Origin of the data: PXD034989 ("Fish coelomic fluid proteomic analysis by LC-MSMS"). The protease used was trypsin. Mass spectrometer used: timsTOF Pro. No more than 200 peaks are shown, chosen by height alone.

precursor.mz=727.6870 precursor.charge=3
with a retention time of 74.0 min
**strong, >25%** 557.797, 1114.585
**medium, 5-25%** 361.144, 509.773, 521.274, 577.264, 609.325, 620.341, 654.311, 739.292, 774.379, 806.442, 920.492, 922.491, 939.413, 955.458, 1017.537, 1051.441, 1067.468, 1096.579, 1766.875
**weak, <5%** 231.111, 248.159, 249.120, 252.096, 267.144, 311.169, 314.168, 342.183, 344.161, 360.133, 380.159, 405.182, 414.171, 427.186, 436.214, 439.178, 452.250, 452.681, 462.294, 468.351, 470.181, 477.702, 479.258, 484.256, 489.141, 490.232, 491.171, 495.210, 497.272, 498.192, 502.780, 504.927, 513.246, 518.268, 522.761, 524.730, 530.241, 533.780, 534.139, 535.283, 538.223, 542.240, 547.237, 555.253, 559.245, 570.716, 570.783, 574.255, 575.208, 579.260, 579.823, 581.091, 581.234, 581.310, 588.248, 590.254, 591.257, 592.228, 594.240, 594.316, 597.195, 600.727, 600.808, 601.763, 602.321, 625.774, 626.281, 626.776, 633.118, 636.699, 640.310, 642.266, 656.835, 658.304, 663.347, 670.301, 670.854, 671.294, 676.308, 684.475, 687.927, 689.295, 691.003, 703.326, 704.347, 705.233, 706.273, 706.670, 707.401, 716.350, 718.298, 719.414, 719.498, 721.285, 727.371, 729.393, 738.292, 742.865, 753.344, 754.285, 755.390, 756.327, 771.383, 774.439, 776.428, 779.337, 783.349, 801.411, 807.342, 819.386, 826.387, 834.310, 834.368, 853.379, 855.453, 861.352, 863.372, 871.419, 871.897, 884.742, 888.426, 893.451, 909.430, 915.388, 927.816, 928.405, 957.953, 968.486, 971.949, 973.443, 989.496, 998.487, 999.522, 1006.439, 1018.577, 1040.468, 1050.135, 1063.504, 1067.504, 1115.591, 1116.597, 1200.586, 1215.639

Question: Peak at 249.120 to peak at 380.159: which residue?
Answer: For a gap of 131.039, the match is methionine (M), with residue mass 131.040.

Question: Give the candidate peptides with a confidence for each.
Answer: FTMMNNLNTPPNSVVC[Carbamidomethyl]LTK - very strong, 99%

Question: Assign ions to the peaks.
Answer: b(2)-18 at 231.111 | y(2) at 248.159 | b(2) at 249.120 | int(MNN) at 360.133 | b(3) at 380.159 | int(MMNN) at 491.171 | int(PNSVV) at 497.272 | y(4) at 521.274 | y(10)^2+ at 557.797 | y(5)-18 at 602.321 | y(5) at 620.341 | y(12)-17^2+ at 656.835 | y(6) at 719.414 | b(6)-18 at 721.285 | b(6) at 739.292 | y(7) at 806.442 | b(7)-18 at 834.368 | y(8) at 920.492 | y(17)-18^2+ at 957.953 | y(9)-18 at 999.522 | y(9) at 1017.537 | b(9) at 1067.468 | y(10)-18 at 1096.579 | y(10) at 1114.585 | y(10) isotope at 1115.591 | y(10) 2nd isotope at 1116.597 | y(11) at 1215.639

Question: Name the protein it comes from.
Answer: C1q domain-containing protein (LOC110538203, A0A8C7PIU8, Oncorhynchus mykiss), residues 157 to 175; number of other genes with the same peptide: 4.

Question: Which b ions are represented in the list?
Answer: b2, b3, b6 and b9.

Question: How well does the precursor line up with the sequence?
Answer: The calculated m/z equals 727.6882; accordingly, the error equals -1.7 ppm.